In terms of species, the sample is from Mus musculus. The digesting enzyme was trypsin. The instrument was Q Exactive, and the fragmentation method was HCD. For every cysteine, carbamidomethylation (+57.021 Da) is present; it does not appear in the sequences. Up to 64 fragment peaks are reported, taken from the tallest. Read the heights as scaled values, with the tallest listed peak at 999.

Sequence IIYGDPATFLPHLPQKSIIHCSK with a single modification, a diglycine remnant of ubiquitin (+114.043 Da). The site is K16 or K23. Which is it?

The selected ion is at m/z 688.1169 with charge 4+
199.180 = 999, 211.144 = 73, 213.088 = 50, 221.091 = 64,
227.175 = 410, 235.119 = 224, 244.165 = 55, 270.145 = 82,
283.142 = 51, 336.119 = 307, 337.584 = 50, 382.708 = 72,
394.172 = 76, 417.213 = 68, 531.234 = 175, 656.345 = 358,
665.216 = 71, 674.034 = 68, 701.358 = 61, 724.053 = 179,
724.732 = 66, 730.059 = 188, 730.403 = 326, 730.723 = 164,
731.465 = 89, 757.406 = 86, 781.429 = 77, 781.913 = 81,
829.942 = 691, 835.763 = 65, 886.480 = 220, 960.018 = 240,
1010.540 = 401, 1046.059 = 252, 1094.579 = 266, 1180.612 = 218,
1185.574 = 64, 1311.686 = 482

The site of modification is K16; the peptide is IIYGDPATFLPHLPQK[GG]SIIHCSK. The site that agrees with y3 at 394.172, y4 at 531.234 and y6 at 757.406 is K16 and not K23.

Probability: 99%
Identified fragments: 199.180 a2, 829.942 y13++, 1311.686 y10, 227.175 b2, 1010.540 y16++, 656.345 y10++, 336.119 int(YGD), 1094.579 y18++, 1046.059 y17++, 960.018 y15++, 235.119 int(PH), 886.480 y14++, 1180.612 y20++, 730.059 y18+++, 531.234 y4, 757.406 y6, 270.145 int(PAT), 394.172 y3, 211.144 int(LP), 674.034 y16+++, 417.213 int(PATF), 221.091 int(YG), 213.088 int(DP)